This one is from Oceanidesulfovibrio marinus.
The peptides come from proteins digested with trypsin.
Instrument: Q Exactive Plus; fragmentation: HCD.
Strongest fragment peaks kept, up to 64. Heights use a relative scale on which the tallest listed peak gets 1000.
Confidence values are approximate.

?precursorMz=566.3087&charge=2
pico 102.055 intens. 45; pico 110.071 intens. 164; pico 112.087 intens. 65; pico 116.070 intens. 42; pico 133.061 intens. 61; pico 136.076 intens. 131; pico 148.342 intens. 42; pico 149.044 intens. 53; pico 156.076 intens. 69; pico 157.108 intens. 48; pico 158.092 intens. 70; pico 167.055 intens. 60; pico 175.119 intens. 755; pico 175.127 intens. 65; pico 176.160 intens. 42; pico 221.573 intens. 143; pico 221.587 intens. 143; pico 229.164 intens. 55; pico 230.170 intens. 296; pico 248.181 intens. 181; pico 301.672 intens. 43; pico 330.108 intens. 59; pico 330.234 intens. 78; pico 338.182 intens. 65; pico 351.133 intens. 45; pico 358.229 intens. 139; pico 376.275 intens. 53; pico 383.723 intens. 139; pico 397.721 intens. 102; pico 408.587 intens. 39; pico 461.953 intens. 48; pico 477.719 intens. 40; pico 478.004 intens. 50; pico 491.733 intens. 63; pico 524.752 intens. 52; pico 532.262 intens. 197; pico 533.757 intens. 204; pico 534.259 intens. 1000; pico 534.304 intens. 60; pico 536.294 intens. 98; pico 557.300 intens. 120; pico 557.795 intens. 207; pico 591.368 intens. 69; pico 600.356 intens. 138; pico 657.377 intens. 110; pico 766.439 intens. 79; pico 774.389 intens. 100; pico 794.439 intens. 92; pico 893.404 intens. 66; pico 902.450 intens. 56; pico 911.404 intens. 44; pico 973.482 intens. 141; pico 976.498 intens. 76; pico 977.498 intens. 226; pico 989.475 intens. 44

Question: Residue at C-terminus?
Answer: R (arginine).

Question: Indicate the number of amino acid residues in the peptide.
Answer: 7 residues.

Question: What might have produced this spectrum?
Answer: [TMT6plex]-QLEGHYR 95%

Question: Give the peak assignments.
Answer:
* 175.119 = y1
* 338.182 = y2
* 532.262 = y4
* 774.389 = y6
* 358.229 = b1
* 600.356 = b3
* 657.377 = b4
* 794.439 = b5
* 397.721 = b5^2
* 157.108 = y1-H2O
* 158.092 = y1-NH3
* 330.234 = a1
* 766.439 = a5
* 557.300 = prec-H2O^2
* 557.795 = prec-NH3^2
* 102.055 = imm E
* 110.071 = imm H
* 112.087 = imm R-NH3
* 136.076 = imm Y
* 230.170 = tag ion